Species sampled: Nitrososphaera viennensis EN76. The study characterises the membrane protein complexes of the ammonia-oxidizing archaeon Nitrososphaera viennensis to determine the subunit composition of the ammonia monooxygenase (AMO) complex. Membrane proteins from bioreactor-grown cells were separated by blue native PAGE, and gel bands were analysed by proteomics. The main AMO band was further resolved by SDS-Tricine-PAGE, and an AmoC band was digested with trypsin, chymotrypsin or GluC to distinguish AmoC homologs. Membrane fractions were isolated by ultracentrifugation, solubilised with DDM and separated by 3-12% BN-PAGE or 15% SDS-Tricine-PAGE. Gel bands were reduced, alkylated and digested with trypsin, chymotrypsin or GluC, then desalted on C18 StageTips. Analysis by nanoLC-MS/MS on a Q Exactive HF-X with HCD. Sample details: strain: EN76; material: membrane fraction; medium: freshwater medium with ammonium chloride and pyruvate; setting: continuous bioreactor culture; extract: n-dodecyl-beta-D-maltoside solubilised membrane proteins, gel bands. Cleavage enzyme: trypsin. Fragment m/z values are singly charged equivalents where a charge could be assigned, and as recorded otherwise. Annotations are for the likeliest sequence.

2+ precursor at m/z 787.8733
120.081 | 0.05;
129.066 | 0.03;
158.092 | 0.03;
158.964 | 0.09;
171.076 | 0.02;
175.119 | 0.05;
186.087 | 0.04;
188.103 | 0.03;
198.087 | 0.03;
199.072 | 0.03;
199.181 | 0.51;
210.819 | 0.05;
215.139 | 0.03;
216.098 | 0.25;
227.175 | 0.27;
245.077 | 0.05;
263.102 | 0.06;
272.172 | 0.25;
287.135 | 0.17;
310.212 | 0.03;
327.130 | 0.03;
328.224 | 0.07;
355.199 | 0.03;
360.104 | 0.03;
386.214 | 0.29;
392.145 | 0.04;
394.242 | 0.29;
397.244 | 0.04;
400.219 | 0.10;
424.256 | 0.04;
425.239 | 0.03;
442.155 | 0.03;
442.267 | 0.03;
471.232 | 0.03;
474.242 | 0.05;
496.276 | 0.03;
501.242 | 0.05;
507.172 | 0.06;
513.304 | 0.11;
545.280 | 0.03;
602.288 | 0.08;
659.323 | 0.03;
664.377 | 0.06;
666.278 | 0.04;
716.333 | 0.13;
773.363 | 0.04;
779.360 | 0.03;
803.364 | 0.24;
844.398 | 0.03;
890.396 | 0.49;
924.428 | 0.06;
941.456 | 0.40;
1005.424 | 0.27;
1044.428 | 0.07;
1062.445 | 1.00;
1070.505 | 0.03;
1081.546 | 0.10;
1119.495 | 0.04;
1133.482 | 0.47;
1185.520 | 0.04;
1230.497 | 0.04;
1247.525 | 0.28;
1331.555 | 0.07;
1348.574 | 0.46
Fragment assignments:
int. AG: 129.066
y1-NH3: 158.092
y1: 175.119
int. NA: 186.087
int. TN-CO: 188.103
int. TN-H2O: 198.087
a2: 199.181
int. IT: 215.139
int. TN: 216.098
b2: 227.175
y2: 272.172
int. TNA: 287.135
b3-H2O: 310.212
int. DNP: 327.130
b3: 328.224
y3: 386.214
int. ITNA: 400.219
b4-H2O: 424.256
b4-NH3: 425.239
b4: 442.267
b5-NH3: 496.276
y4: 501.242
b5: 513.304
y5: 602.288
y13-NH3²⁺: 666.278
y6: 716.333
precursor-NH3²⁺: 779.360
y7: 803.364
y8: 890.396
y9: 1005.424
y10-H2O: 1044.428
y10: 1062.445
y11: 1133.482
y12-NH3: 1230.497
y12: 1247.525
y13-NH3: 1331.555
y13: 1348.574
Sequence: LITNAGDSSNTDNPR - 0.99
Molecular formula: C62H103N21O27
Precursor error: -0.7 ppm
Explained intensity: 78%
Bond coverage: 13 of 14
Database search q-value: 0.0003
From protein: Putative 2-alkenal reductase (NVIE_011300, A0A060HP70)
Species: Nitrososphaera viennensis
Neutral mass: 1573.732 Da